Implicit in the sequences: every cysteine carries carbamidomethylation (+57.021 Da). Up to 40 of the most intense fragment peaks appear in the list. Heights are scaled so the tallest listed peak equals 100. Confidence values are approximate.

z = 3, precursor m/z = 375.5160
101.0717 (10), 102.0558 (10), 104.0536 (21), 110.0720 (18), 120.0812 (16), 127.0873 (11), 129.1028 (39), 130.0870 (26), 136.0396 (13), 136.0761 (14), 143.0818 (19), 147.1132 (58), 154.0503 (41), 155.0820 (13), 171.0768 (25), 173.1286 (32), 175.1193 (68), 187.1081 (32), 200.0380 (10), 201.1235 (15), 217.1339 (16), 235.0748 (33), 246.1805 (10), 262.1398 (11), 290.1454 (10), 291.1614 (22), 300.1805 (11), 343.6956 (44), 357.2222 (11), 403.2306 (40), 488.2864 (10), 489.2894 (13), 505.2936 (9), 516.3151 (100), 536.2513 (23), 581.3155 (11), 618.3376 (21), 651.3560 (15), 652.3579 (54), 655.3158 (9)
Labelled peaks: 175.12 y1, 291.16 y5++, 110.07 imm. H, 581.32 y5, 102.06 a1
Likeliest peptide: EEVADPTAHR (0.45) / TPCEEVYVK (0.15)
The evidence is split between these peptides.
Measured neutral mass: 1123.526 Da

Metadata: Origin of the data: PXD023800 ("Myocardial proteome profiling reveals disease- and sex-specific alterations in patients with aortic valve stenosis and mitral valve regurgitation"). The sample is from Homo sapiens. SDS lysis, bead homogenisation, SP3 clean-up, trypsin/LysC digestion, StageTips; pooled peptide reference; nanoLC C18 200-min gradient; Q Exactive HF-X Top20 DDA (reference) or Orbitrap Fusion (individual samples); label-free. Conditions of this sample: run type: pooled QC; method: Q Exactive HF-X, label-free data-dependent acquisition, unfractionated. The digesting enzyme was trypsin. Acquired with HCD fragmentation.